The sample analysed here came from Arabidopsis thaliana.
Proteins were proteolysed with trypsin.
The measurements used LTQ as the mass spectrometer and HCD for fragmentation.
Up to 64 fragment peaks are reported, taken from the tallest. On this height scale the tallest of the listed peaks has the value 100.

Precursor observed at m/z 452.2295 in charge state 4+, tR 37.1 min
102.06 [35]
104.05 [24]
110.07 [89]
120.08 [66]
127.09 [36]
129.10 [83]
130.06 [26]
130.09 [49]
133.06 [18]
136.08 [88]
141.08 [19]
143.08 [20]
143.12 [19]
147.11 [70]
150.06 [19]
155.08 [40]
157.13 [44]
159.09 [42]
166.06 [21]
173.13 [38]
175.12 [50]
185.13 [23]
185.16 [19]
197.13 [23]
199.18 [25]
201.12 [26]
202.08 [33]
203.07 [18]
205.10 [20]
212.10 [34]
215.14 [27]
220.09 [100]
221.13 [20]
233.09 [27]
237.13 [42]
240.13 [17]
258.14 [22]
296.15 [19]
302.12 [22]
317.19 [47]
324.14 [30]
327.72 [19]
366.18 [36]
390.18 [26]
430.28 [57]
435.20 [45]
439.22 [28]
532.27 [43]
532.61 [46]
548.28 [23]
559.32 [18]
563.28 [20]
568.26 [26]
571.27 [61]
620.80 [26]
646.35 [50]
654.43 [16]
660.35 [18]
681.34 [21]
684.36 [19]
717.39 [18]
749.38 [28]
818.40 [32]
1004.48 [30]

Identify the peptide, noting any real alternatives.
PGGPGSIVHWHLEYEK
Reliability: secure

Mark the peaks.
imm. E (102.06) | imm. H (110.07) | a2 (127.09) | y1-H2O (129.10) | y1-NH3 (130.09) | imm. Y (136.08) | y1 (147.11) | b2 (155.08) | imm. W (159.09) | SI-CO internal (173.13) | SI internal (201.12) | b3 (212.10) | VH internal (237.13) | y2-H2O (258.14) | HW-CO internal (296.15) | HW internal (324.14) | b5 (366.18) | b6-H2O (435.20) | y3 (439.22) | y13^3 (532.27) | y13^3 M+1 (532.61) | b7-H2O (548.28) | b11^2 (563.28) | y4 (568.26) | y8^2 (571.27) | y5 (681.34) | y12^2 (749.38) | y6 (818.40) | y7 (1004.48)